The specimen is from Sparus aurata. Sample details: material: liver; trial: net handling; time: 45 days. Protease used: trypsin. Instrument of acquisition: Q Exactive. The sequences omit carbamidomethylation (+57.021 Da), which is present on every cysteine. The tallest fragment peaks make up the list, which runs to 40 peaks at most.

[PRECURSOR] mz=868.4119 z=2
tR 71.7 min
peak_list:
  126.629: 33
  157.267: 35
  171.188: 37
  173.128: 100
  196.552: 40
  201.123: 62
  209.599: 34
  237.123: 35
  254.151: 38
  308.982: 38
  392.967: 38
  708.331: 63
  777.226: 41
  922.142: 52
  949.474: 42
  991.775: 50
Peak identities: 708.33 -> y6 | 949.47 -> y8 | 201.12 -> b2 | 254.15 -> b3-H2O | 173.13 -> a2
First choice: TVADAEEALQSTQNMK - weak
Neutral mass: 1734.809 Da